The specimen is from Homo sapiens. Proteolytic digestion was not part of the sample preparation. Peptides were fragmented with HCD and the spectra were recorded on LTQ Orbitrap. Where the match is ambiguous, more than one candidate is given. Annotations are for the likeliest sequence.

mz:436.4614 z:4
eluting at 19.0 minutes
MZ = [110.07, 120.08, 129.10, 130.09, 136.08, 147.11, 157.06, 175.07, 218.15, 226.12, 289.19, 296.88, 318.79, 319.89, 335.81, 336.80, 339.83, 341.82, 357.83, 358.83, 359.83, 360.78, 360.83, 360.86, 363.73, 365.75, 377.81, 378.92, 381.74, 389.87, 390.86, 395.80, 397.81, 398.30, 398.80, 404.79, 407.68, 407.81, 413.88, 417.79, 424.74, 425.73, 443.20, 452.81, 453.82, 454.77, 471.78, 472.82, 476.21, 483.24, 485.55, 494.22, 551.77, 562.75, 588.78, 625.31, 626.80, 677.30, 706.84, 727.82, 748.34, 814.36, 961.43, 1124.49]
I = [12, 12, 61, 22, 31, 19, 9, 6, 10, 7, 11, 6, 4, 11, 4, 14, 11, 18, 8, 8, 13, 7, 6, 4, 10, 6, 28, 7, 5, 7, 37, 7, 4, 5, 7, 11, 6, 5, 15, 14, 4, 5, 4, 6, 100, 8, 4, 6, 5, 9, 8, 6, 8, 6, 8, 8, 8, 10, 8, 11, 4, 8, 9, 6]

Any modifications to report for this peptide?
No, nothing to report.

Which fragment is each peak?
147.11 = y1, 218.15 = y2, 289.19 = y3, 483.24 = y9²⁺, 551.77 = y10²⁺, 625.31 = y11²⁺, 706.84 = y12²⁺, 494.22 = b4, 588.78 = b10²⁺, 727.82 = b12²⁺, 485.55 = b12³⁺, 129.10 = y1-H2O, 130.09 = y1-NH3, 476.21 = b4-H2O, 175.07 = a2, 110.07 = immonium H, 120.08 = immonium F, 136.08 = immonium Y

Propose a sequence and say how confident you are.
#1 SDKYFHARGNYDAAK	99%

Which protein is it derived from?
Serum amyloid A-1 protein (SAA1, P0DJI8), residues 50 to 64 (other genes whose proteins hold it: 1).

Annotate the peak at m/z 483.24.
Identity of m/z 483.24: y9²⁺ - the last 9 residues (ARGNYDAAK), charge 2+.

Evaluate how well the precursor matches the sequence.
Theoretical m/z 436.4616; mass error -0.4 ppm.